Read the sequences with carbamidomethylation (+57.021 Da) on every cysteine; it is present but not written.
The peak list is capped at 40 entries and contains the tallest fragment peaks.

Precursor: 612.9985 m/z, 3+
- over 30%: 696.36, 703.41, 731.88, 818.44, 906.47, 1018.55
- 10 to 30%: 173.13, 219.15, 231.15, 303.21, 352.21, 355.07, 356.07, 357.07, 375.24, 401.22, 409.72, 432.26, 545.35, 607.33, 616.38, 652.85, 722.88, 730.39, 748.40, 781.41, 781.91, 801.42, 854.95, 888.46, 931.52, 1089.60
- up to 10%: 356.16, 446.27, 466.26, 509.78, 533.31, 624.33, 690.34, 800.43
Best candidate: KFVASGGTASLDSAIERK
Conf.: 0.99
PTMs: none; Formula: C79H133N23O27; Calculated mass: 1835.9741 Da; Cleavages seen: 15 of 17; Neutral mass: 1835.974 Da
Ions assigned: y(2) +RK 303.21 | y(3) +E 432.26 | y(4) +I 545.35 | y(5) +A 616.38 | y(6) +S 703.41 | y(6)^2+ 352.21 | y(7) +D 818.44 | y(7)^2+ 409.72 | y(8) +L 931.52 | y(8)^2+ 466.26 | y(9) +S 1018.55 | y(9)^2+ 509.78 | y(10) +A 1089.60 | y(12)^2+ +GT 624.33 | y(13)^2+ +G 652.85 | y(14)^2+ +S 696.36 | y(15)^2+ +A 731.88 | y(16)^2+ +V 781.41 | y(17)^2+ +F 854.95 | b(3) +KFV 375.24 | b(4) +A 446.27 | b(5) +S 533.31 | b(8) +GGT 748.40 | b(10) +AS 906.47 | y(7)-18 800.43 | y(15)-18^2+ 722.88 | b(8)-18 730.39 | b(9)-18 801.42 | b(9)-18^2+ 401.22 | b(10)-18 888.46 | parent-17^3+ 607.33 | y(16)^2+ iso1 781.91

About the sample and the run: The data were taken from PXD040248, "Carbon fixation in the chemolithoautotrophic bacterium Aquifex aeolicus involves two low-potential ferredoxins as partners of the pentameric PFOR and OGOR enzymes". The sample is from Aquifex aeolicus. The sample: strain: VF5; material: cells; medium: SME mineral medium with H2/CO2 and thiosulfate; time: late exponential phase; extract: soluble fraction. The proteins had been digested by trypsin. Fragmentation by HCD; spectra measured on Q Exactive.